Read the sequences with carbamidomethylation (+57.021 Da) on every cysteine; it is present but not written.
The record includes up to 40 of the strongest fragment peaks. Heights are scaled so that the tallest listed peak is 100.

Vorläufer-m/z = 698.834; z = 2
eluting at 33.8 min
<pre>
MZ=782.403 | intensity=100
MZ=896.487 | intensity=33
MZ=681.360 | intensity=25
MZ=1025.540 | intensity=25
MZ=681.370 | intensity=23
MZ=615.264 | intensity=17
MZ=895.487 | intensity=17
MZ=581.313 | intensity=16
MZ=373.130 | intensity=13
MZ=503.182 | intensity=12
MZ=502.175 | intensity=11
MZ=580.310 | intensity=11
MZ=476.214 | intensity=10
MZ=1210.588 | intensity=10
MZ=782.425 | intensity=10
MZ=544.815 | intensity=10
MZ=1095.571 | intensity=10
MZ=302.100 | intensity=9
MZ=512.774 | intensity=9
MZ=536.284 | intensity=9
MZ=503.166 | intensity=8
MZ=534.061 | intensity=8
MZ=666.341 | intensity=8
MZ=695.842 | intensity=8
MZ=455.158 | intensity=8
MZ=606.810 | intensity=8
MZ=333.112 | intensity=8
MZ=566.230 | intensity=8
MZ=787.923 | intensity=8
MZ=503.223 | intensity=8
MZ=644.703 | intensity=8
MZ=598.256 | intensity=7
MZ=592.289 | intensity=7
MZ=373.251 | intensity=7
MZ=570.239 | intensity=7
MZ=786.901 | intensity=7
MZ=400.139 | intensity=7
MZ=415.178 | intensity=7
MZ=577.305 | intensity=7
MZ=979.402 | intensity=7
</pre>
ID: GEDAEITTYLER, confident, 99%
PTMs: none; Monoisotopic mass: 1395.6518 Da; Explained intensity: 44%; Protein match: NADH-quinone oxidoreductase (nuoG, Q57DU5); Position in protein: 180-191; Organism: Brucella abortus; Measured neutral mass: 1395.653 Da; Stretches of unproven order: G1-E2, Y9-R12
Annotation: 580.310: y4, 681.360: y5, 782.403: y6, 895.487: y7, 512.774: y8(2+), 1095.571: y9, 1210.588: y10, 302.100: b3, 373.130: b4, 502.175: b5, 615.264: b6

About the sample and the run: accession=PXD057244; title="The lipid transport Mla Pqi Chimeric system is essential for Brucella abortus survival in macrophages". In terms of species, the sample is from Brucella abortus. Conditions of this sample: material: cell lysate; extract: Strep-tag affinity pull-down of MpcA (MagStrep XT beads). Protein cleavage by trypsin. Acquisition instrument: timsTOF Pro.